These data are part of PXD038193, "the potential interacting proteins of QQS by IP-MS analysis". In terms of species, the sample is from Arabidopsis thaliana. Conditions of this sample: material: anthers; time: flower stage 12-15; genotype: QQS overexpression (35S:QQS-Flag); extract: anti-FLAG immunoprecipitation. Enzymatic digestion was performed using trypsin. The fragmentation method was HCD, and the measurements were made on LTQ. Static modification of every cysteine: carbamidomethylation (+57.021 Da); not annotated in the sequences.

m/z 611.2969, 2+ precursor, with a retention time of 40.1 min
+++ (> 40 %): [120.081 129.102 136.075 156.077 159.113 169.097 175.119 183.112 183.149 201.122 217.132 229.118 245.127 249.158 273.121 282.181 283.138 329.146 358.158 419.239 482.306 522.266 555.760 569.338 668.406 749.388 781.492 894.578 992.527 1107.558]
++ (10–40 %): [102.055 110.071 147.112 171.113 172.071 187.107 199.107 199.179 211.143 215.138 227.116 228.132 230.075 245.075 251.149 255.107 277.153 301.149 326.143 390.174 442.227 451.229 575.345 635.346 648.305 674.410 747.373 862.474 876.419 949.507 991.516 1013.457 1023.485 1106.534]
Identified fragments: y1 = 175.119, y3 = 419.239, y5 = 648.305, y6 = 747.373, y7 = 876.419, y8 = 1023.485, b2 = 199.107, a2 = 171.113, E immonium = 102.055, F immonium = 120.081
Match: TPFEVNDPFR
Confidence: 90%
Chemical formula: C56H80N14O17; Calculated monoisotopic mass: 1220.5826 Da; Matched intensity: 16%; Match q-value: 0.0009; Observed mass: 1220.579 Da; Order not fixed by the main ion series: T1-P2, N6-D7, P8-F9
Looks chimeric with: IDELNIAFER (2+, m/z 610.32): b2 = 229.118, b3 = 358.158, y3 = 451.229, y4 = 522.266, y5 = 635.346, y6 = 749.388, y7 = 862.474, y8 = 991.516